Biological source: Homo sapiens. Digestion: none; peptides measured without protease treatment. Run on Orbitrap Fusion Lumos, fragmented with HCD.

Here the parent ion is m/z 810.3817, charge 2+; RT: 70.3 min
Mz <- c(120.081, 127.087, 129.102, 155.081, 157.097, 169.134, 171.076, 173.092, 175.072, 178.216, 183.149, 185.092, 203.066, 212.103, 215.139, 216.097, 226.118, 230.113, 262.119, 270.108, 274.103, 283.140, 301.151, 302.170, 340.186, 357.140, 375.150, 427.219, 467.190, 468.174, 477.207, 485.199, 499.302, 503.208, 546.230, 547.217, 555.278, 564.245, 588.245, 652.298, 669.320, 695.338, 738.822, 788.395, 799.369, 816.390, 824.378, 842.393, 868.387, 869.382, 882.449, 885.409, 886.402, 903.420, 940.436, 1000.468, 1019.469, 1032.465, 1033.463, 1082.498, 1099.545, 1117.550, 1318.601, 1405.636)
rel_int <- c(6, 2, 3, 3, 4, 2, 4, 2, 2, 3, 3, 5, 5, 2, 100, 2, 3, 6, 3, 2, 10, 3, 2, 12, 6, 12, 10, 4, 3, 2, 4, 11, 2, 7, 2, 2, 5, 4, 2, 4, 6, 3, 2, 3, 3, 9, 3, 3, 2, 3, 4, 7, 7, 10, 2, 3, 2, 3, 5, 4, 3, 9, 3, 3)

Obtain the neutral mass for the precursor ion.
M = (m/z − 1.00728) × 2 = 1618.749 Da.

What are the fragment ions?
120.081 is imm(F), 155.081 is int. AT-18, 157.097 is int. SP-28, 173.092 is int. AT, 175.072 is a(2), 185.092 is int. SP, 203.066 is b(2), 212.103 is int. TQ-18, 215.139 is y(2), 216.097 is int. SQ, 226.118 is int. QP, 230.113 is int. TQ, 262.119 is int. NF, 274.103 is b(3), 283.140 is int. ATQ-18, 301.151 is int. ATQ, 302.170 is y(3), 340.186 is int. PLE, 357.140 is b(4)-18, 375.150 is b(4), 427.219 is int. PLES, 477.207 is int. SQNF, 485.199 is b(5)-18, 503.208 is b(5), 555.278 is int. PLESQ, 669.320 is int. PLESQN, 695.338 is b(7)-18, 824.378 is b(8)-18, 842.393 is b(8), 1099.545 is y(10)-18, 1117.550 is y(10)

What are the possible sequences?
* SDATQPLESQNFSPV (prob. 99%)

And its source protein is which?
Alpha-aminoadipic semialdehyde synthase, mitochondrial (AASS, Q9UDR5), residues 429 to 443.

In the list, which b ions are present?
b2, b3, b4, b5 and b8.

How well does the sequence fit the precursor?
The calculated m/z comes out at 810.3810, for an error of +0.8 ppm.

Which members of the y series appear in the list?
y2, y3 and y10.